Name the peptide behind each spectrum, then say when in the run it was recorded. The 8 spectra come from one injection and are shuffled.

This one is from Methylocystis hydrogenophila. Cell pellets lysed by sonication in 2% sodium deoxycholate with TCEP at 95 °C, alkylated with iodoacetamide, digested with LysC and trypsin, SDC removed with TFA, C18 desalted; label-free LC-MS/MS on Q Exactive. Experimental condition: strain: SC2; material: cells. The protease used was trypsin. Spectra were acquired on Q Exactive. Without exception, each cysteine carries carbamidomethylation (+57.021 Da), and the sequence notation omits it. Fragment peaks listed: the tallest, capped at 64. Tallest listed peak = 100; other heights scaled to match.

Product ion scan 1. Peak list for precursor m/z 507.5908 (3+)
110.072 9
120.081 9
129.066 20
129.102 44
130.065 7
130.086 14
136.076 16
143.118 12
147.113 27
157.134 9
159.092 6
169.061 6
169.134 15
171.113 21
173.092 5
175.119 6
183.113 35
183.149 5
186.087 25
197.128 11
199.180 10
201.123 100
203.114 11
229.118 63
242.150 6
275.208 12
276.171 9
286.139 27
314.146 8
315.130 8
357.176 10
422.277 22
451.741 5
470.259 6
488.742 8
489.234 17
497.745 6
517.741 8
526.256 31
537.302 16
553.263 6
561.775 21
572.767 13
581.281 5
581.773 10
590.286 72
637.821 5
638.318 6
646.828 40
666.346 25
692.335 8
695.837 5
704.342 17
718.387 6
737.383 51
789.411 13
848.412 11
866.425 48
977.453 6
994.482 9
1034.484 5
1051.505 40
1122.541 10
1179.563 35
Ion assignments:
* 120.08 = Imm-F
* 129.07 = internal GA
* 129.10 = y1-H2O
* 130.09 = y1-NH3
* 143.12 = internal IG-CO
* 147.11 = y1
* 171.11 = internal IG
* 186.09 = internal GQ
* 201.12 = a2
* 229.12 = b2
* 242.15 = internal IGA
* 275.21 = y2
* 276.17 = internal FK
* 286.14 = internal DIG
* 314.15 = internal GAGQ
* 315.13 = internal GQE
* 357.18 = internal DIGA
* 422.28 = y3
* 470.26 = b5
* 488.74 = y8-H2O^2+
* 489.23 = y8-NH3^2+
* 497.75 = y8^2+
* 517.74 = y9-NH3^2+
* 526.26 = y9^2+
* 537.30 = y4
* 553.26 = y10-NH3^2+
* 561.78 = y10^2+
* 581.28 = y11-H2O^2+
* 581.77 = y11-NH3^2+
* 590.29 = y11^2+
* 637.82 = y12-H2O^2+
* 638.32 = b7-NH3
* 646.83 = y12^2+
* 666.35 = y5
* 704.34 = y13^2+
* 737.38 = y6
* 848.41 = y7-H2O
* 866.43 = y7
* 977.45 = y8-NH3
* 994.48 = y8
* 1034.48 = y9-NH3
* 1051.51 = y9
* 1122.54 = y10
* 1179.56 = y11
Best hit: LDIGAGQEAEDFKK
How sure: 0.99
Retention time: 45.5 min

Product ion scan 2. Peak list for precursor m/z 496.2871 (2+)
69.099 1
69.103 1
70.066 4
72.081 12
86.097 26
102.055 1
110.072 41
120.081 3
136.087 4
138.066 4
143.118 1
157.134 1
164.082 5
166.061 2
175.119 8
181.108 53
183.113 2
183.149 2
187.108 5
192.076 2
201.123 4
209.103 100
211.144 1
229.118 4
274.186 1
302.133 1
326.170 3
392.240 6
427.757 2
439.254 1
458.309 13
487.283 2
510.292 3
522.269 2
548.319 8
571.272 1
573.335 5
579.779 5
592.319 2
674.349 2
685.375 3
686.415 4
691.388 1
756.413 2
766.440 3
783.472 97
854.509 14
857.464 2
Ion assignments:
* 70.07 = Imm-P
* 72.08 = Imm-V
* 86.10 = Imm-L/I
* 110.07 = Imm-H
* 175.12 = y1
* 181.11 = a2
* 183.15 = internal PL-CO
* 201.12 = internal LD-CO
* 209.10 = b2
* 211.14 = internal PL
* 229.12 = internal LD
* 274.19 = y2
* 326.17 = internal PLD
* 392.24 = y7^2+
* 427.76 = y8^2+
* 439.25 = internal PLDL
* 458.31 = y4
* 487.28 = prec-H2O^2+
* 510.29 = internal PLDLA
* 573.34 = y5
* 686.42 = y6
* 766.44 = y7-NH3
* 783.47 = y7
* 854.51 = y8
Best hit: HAPLDLAVR
How sure: 0.99
Retention time: 43.4 min

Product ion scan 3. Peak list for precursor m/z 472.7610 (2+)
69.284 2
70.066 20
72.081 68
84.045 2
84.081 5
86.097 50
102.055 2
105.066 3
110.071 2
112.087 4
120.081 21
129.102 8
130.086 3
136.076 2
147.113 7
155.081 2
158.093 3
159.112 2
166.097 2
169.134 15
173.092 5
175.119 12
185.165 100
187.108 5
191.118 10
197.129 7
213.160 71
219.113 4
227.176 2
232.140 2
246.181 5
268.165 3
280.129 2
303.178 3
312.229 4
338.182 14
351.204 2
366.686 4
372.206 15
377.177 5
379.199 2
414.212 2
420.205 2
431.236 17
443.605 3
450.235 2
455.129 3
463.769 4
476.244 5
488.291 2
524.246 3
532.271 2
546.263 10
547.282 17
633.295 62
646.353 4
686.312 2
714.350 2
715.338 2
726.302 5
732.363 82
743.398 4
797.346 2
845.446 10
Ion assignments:
* 72.08 = Imm-V
* 84.05 = Imm-Q-NH3
* 86.10 = Imm-L/I
* 112.09 = Imm-R-NH3
* 158.09 = y1-NH3
* 159.11 = internal VS-CO
* 175.12 = y1
* 185.17 = a2
* 187.11 = internal VS
* 213.16 = b2
* 232.14 = y2
* 303.18 = y3
* 312.23 = b3
* 366.69 = y7^2+
* 414.21 = y4-NH3
* 431.24 = y4
* 546.26 = y5
* 633.30 = y6
* 714.35 = y7-H2O
* 715.34 = y7-NH3
* 732.36 = y7
* 845.45 = y8
Best hit: VLVSDQAGR
How sure: 0.99
Retention time: 22.9 min

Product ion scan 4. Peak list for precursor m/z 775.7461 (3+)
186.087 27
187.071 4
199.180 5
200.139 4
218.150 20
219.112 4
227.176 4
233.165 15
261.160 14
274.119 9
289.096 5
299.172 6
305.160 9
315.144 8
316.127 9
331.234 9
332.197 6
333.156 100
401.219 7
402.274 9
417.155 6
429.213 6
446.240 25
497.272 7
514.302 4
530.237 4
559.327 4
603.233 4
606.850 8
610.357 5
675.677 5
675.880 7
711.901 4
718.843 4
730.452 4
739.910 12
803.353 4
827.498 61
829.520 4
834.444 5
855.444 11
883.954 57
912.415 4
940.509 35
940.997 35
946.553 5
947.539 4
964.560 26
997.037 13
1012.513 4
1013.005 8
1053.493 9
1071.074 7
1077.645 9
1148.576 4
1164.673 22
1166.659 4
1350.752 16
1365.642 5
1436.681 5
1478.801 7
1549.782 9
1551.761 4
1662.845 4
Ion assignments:
* 186.09 = b2
* 199.18 = internal LL-CO
* 200.14 = y2-H2O
* 218.15 = y2
* 219.11 = internal AF
* 227.18 = internal LL
* 233.17 = internal FL-CO
* 261.16 = internal FL
* 274.12 = internal WS
* 289.10 = internal GCA
* 305.16 = a3
* 315.14 = b3-H2O
* 316.13 = b3-NH3
* 331.23 = y3
* 332.20 = internal AFL
* 333.16 = b3
* 402.27 = y4
* 429.21 = b4-NH3
* 446.24 = b4
* 497.27 = internal PSQIA
* 559.33 = b5
* 610.36 = internal PSQIAI
* 675.88 = y12^2+
* 730.45 = y7
* 739.91 = y14^2+
* 827.50 = y8
* 855.44 = y16^2+
* 883.95 = y17^2+
* 946.55 = y9-H2O
* 947.54 = y9-NH3
* 964.56 = y9
* 997.04 = y19^2+
* 1077.65 = y10
* 1164.67 = y11
* 1350.75 = y12
* 1478.80 = y14
Best hit: NAFLLGCAGAWSLHPSQIAIAK
How sure: 0.99
Retention time: 96.6 min

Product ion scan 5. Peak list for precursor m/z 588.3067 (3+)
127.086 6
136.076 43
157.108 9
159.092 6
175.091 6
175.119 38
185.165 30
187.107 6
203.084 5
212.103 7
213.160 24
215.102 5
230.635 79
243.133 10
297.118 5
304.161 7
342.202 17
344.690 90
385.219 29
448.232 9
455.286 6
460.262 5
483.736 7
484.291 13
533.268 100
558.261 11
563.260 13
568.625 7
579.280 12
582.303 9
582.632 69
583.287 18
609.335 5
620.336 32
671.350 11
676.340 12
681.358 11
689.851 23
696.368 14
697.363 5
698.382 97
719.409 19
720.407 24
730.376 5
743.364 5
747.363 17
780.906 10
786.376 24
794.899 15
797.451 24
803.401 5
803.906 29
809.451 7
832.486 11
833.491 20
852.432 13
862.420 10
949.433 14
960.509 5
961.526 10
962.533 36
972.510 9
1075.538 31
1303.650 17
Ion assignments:
* 127.09 = b2-NH3^2+
* 136.08 = Imm-Y
* 157.11 = y1-H2O
* 175.12 = y1
* 187.11 = internal DV-CO
* 215.10 = internal DV
* 230.64 = y3^2+
* 304.16 = y2
* 344.69 = y5^2+
* 385.22 = b3
* 460.26 = y3
* 483.74 = y7^2+
* 484.29 = b4
* 533.27 = y8^2+
* 558.26 = y4-NH3
* 582.30 = prec-H2O^3+
* 582.63 = prec-NH3^3+
* 671.35 = y5-NH3
* 681.36 = b6-NH3
* 689.85 = y11^2+
* 698.38 = b6
* 730.38 = b12^2+
* 747.36 = y12^2+
* 786.38 = y6-NH3
* 794.90 = b13^2+
* 797.45 = b7
* 803.40 = y6
* 803.91 = y13^2+
* 949.43 = y7-NH3
* 960.51 = b8
* 1075.54 = b9
* 1303.65 = b11
Best hit: RLDVVDVYDLDRER
How sure: 0.99
Apparently also in the isolation window: VLELVASSVTR, charge 2, m/z 587.34; its peaks: b2 213.16, b3 342.20, b4 455.29, y6 620.34, y7 719.41, y8 832.49, y9 961.53
Retention time: 63.7 min

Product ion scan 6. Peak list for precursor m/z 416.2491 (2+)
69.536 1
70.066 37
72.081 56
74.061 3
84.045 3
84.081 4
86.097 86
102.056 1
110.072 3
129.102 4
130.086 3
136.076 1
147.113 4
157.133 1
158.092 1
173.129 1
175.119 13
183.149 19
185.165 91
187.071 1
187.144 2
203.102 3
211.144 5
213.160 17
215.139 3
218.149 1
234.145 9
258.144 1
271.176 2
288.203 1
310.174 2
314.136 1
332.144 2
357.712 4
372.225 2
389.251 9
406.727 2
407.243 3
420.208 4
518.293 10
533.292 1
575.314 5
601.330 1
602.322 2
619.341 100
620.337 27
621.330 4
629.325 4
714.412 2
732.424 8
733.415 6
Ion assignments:
* 72.08 = Imm-V
* 74.06 = Imm-T
* 84.05 = Imm-E-H2O
* 86.10 = Imm-L/I
* 102.06 = Imm-E
* 158.09 = y1-NH3
* 175.12 = y1
* 185.17 = a2
* 187.14 = internal IT-CO
* 213.16 = b2
* 215.14 = internal IT
* 271.18 = y2-NH3
* 288.20 = y2
* 310.17 = y5^2+
* 314.14 = internal TET-H2O
* 332.14 = internal TET
* 357.71 = y6-H2O^2+
* 372.23 = y3-NH3
* 389.25 = y3
* 407.24 = prec-H2O^2+
* 518.29 = y4
* 601.33 = y5-H2O
* 619.34 = y5
* 714.41 = y6-H2O
* 732.42 = y6
Best hit: VITETIR
How sure: 0.99
Retention time: 30.6 min

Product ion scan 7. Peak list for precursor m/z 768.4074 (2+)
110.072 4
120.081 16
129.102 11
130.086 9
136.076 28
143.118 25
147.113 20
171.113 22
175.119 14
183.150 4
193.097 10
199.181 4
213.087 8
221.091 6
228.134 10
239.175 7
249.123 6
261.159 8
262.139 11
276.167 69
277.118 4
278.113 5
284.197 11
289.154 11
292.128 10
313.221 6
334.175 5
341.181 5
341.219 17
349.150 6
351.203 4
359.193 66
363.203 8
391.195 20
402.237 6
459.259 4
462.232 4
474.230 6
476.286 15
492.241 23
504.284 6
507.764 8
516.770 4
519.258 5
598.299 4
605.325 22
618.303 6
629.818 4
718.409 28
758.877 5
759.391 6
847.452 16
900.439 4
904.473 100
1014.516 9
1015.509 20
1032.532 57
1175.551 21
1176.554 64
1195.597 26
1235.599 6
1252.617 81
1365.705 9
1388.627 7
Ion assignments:
* 136.08 = Imm-Y
* 143.12 = a2
* 171.11 = b2
* 175.12 = y1
* 193.10 = internal GY-CO
* 221.09 = internal GY
* 276.17 = y2
* 284.20 = b3
* 292.13 = internal YQ
* 313.22 = a4
* 334.18 = internal IGY
* 341.22 = b4
* 349.15 = internal GYQ
* 391.20 = y3
* 462.23 = internal IGYQ
* 474.23 = y4-H2O
* 476.29 = a5
* 492.24 = y4
* 504.28 = b5
* 507.76 = y9-H2O^2+
* 516.77 = y9^2+
* 598.30 = y10^2+
* 605.33 = y5
* 618.30 = y11-NH3^2+
* 718.41 = y6
* 847.45 = y7
* 904.47 = y8
* 1014.52 = y9-H2O
* 1015.51 = y9-NH3
* 1032.53 = y9
* 1195.60 = y10
* 1235.60 = y11-NH3
* 1252.62 = y11
* 1365.71 = y12
Best hit: GLIGYQGELLTDTR
How sure: 0.99
Retention time: 75.3 min

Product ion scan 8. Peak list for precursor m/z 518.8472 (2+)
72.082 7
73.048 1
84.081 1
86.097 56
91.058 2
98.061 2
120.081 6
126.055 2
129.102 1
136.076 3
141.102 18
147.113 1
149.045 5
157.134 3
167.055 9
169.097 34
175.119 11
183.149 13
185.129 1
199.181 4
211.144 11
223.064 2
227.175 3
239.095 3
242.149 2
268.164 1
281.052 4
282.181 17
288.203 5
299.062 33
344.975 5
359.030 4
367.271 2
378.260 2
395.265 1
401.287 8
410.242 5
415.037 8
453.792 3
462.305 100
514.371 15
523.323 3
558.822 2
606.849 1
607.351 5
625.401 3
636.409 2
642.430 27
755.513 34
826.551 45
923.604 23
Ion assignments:
* 86.10 = Imm-L/I
* 141.10 = internal PA-CO
* 157.13 = internal AL-CO
* 169.10 = internal PA
* 175.12 = y1
* 183.15 = a2
* 185.13 = internal AL
* 199.18 = internal LI-CO
* 211.14 = b2
* 227.18 = internal LI
* 242.15 = internal LQ
* 282.18 = b3
* 288.20 = y2
* 367.27 = a4
* 378.26 = y6^2+
* 395.27 = b4
* 401.29 = y3
* 410.24 = internal PALQ
* 453.79 = y8-NH3^2+
* 462.31 = y8^2+
* 514.37 = y4
* 523.32 = b5
* 625.40 = y5-NH3
* 636.41 = b6
* 642.43 = y5
* 755.51 = y6
* 826.55 = y7
* 923.60 = y8
Best hit: IPALQLILR
How sure: 0.99
Retention time: 96.0 min